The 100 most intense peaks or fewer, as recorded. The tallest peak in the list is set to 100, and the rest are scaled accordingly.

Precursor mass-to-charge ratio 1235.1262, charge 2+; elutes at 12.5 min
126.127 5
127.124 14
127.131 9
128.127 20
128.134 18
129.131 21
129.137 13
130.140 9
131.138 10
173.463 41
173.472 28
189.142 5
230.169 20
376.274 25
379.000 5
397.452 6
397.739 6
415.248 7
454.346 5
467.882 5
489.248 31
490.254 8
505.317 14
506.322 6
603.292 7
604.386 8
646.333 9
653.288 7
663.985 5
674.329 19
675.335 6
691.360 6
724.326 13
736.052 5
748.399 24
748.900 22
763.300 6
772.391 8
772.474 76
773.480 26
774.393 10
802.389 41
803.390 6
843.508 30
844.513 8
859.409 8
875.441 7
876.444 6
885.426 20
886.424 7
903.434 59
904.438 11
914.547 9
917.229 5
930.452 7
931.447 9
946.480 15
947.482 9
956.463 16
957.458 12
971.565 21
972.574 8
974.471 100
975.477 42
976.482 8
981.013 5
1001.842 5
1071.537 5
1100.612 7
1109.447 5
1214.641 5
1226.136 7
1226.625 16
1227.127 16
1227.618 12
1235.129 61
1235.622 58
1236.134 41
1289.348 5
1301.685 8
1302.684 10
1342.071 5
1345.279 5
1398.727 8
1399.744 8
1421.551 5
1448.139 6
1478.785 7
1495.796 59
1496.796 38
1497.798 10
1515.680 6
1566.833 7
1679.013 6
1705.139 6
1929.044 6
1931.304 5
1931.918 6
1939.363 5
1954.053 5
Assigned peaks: 126.13 -> reporter ion; 127.12 -> reporter ion; 127.13 -> reporter ion; 128.13 -> reporter ion; 128.13 -> reporter ion; 129.13 -> reporter ion; 129.14 -> reporter ion; 130.14 -> reporter ion; 131.14 -> reporter ion; 230.17 -> cleaved tag; 376.27 -> y1; 489.25 -> b3; 490.25 -> b3 iso1; 505.32 -> y2; 506.32 -> y2 iso1; 603.29 -> b4; 604.39 -> y3; 646.33 -> a5; 674.33 -> b5; 675.34 -> b5 iso1; 691.36 -> y12-NH3++; 748.40 -> y13++; 748.90 -> y13++ iso1; 772.47 -> y5; 773.48 -> y5 iso1; 774.39 -> a6; 802.39 -> b6; 803.39 -> b6 iso1; 843.51 -> y6; 844.51 -> y6 iso1; 875.44 -> a7; 876.44 -> a7 iso1; 885.43 -> b7-H2O; 886.42 -> b7-H2O iso1; 903.43 -> b7; 904.44 -> b7 iso1; 914.55 -> y7; 946.48 -> a8; 947.48 -> a8 iso1; 956.46 -> b8-H2O; 957.46 -> b8-H2O iso1; 971.57 -> y8; 972.57 -> y8 iso1; 974.47 -> b8; 975.48 -> b8 iso1; 976.48 -> b8 iso2; 1100.61 -> y9; 1226.14 -> p-H2O++; 1226.63 -> p-NH3++; 1227.13 -> p-NH3++ iso1; 1227.62 -> p-NH3++ iso2; 1235.13 -> p++; 1235.62 -> p++ iso1; 1236.13 -> p++ iso2; 1301.69 -> y11; 1302.68 -> y11 iso1; 1398.73 -> y12; 1495.80 -> y13; 1496.80 -> y13 iso1; 1497.80 -> y13 iso2; 1566.83 -> y14
Best match: (tmt)-SGDNAQTAPPSNEGAAPAVEK(tmt)
Conf.: near certain, 99%
Formula: C98[13C]8H171N27[15N]2O38 | Mass error: -6.9 ppm | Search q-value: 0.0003 | Protein: PWWP domain-containing protein (CTHT_0009460, G0S0B8) | Position in protein: 2-22

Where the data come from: This sample is of Thermochaetoides thermophila origin. Conditions of this sample: strain: CGMCC 3.17990; material: mycelium; medium: CCM medium; time: 3 days growth; temperature: 30, 50 and 55 °C mixed in one TMT set; fraction: 4. The peptides come from proteins digested with trypsin. MS2 spectra: HCD, acquired on Q Exactive Plus.